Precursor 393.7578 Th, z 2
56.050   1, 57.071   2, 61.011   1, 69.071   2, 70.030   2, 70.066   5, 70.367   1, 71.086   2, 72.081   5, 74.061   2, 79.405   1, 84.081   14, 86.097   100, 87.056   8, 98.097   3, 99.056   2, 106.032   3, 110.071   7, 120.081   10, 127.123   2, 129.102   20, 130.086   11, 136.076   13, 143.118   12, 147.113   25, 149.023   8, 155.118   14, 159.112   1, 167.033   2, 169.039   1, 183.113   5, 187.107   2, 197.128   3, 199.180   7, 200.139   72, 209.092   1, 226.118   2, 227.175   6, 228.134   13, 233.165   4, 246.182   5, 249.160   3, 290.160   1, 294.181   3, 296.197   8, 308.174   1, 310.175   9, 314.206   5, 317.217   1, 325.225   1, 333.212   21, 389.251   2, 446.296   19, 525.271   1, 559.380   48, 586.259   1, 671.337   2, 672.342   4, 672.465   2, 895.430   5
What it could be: {"NIILSVK": 0.95}
Modified residues: none
Calculated mass: 785.5011 Da
Cleavages seen: 6 of 6
Neutral mass: 785.501 Da
Fragment annotation: 72.081 immonium V, 84.081 immonium K-NH3, 86.097 immonium L/I, 87.056 a1, 129.102 y1-H2O, 130.086 y1-NH3, 147.113 y1, 159.112 int SV-CO, 187.107 int SV, 199.180 int II-CO, 200.139 a2, 227.175 int II, 228.134 b2, 246.182 y2, 296.197 int ILS-H2O, 314.206 int ILS, 333.212 y3, 446.296 y4, 559.380 y5, 672.465 y6

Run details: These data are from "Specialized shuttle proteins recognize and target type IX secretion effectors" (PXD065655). Sample organism: Flavobacterium johnsoniae. Enzyme used for proteolysis: trypsin. MS used: Q Exactive Plus. Fragment peaks have been charge-reduced to 1+ wherever their charge could be determined.